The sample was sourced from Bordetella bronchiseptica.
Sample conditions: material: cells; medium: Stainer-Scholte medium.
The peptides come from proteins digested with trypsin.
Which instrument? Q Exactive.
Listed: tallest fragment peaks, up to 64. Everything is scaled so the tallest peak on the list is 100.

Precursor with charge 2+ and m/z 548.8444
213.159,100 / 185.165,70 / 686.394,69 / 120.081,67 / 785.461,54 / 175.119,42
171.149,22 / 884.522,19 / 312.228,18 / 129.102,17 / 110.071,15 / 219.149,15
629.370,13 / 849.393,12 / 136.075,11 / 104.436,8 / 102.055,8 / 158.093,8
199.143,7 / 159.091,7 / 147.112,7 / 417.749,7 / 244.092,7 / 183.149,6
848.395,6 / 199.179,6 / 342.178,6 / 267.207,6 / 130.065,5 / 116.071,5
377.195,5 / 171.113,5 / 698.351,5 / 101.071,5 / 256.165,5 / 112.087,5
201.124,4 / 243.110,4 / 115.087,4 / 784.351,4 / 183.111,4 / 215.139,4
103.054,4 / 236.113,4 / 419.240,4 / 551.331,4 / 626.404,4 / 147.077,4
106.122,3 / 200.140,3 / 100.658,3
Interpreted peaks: 175.12 -> y1 +R, 629.37 -> y7, 686.39 -> y8 +G, 785.46 -> y9 +V, 884.52 -> y10 +V, 213.16 -> b2 +VL, 312.23 -> b3 +V, 158.09 -> y1-NH3, 185.17 -> a2, 171.11 -> int(AV), 171.15 -> int(VV-CO), 199.14 -> int(VV), 243.11 -> int(GGGA), 256.17 -> int(VVG), 112.09 -> immonium R-NH3
Potential peptides:
- VLVVGGGAVAVR (confidence 90%)
Formula: C49H89N15O13
Matched intensity: 60%
From protein: Siroheme synthase (cysG, Q7WMM4)
Protein positions: 15-26